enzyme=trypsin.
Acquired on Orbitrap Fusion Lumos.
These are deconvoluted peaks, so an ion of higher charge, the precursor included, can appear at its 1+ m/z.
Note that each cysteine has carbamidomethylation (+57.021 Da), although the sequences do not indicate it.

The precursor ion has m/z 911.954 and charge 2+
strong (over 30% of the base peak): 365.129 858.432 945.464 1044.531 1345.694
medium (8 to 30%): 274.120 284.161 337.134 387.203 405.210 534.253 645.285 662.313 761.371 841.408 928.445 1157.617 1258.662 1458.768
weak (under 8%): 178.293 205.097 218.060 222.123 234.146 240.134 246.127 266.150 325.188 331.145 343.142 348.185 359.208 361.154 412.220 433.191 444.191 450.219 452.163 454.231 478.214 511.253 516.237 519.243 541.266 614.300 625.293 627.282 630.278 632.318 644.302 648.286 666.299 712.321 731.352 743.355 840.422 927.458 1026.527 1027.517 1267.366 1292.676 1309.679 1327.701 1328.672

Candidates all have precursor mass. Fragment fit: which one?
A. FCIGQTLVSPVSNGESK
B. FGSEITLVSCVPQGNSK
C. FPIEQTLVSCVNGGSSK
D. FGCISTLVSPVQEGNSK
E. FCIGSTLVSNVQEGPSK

D, i.e. FGCISTLVSPVQEGNSK.

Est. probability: 99%
Marked peaks: 205.097 is b2, 218.060 is int(GC), 234.146 is y2, 246.127 is int(CI-CO), 266.150 is int(VSP-H2O), 274.120 is int(CI), 284.161 is int(VSP), 325.188 is int(PVQ), 331.145 is int(GCI), 337.134 is a3, 343.142 is int(CIS-H2O), 348.185 is y3, 361.154 is int(CIS), 365.129 is b3, 387.203 is y4-H2O, 405.210 is y4, 412.220 is int(SPVQ), 450.219 is a4, 454.231 is int(PVQE), 478.214 is b4, 511.253 is int(PVQEG), 516.237 is y5-H2O, 534.253 is y5, 625.293 is int(PVQEGN), 644.302 is y6-H2O, 645.285 is y6-NH3, 648.286 is b6-H2O, 662.313 is y6, 666.299 is b6, 761.371 is y7, 840.422 is y8-H2O, 841.408 is y8-NH3, 858.432 is y8, 927.458 is y9-H2O, 928.445 is y9-NH3, 945.464 is y9, 1026.527 is y10-H2O, 1027.517 is y10-NH3, 1044.531 is y10, 1157.617 is y11, 1258.662 is y12, 1327.701 is y13-H2O, 1328.672 is y13-NH3, 1345.694 is y13, 1458.768 is y14